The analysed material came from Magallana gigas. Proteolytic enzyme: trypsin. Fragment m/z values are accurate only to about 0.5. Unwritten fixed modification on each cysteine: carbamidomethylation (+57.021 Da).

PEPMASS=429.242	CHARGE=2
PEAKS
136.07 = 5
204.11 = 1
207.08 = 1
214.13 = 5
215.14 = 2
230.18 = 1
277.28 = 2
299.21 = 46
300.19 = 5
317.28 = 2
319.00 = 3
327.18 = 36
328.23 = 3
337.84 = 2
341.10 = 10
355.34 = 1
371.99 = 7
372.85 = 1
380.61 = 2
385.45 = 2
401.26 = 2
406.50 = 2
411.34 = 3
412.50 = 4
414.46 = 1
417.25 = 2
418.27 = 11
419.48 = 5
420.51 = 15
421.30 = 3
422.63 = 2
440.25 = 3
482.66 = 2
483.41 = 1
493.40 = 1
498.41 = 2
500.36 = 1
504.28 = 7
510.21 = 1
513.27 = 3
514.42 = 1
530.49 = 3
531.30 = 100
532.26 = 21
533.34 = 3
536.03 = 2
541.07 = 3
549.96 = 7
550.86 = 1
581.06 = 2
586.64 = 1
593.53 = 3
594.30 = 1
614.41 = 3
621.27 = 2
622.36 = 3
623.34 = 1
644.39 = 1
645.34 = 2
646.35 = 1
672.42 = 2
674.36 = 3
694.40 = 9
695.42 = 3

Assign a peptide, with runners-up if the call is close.
YYLTLGK
How sure: 98%

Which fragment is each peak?
299.21 = a2 or y3-H2O; 317.28 = y3; 327.18 = b2; 401.26 = y4-NH3; 418.27 = y4; 420.51 = prec-H2O^2; 440.25 = b3; 531.30 = y5; 532.26 = y5 isotope; 694.40 = y6; 695.42 = y6 isotope

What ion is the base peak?
The peak at m/z 531.30 comes from y5, that is, the last 5 residues (LTLGK), charge 1+.

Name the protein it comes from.
Succinate dehydrogenase assembly factor 3 (CGI_10003910, K1PRJ9), residues 61 to 67.

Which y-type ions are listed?
y3, y4, y5 and y6.

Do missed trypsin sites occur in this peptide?
No, none.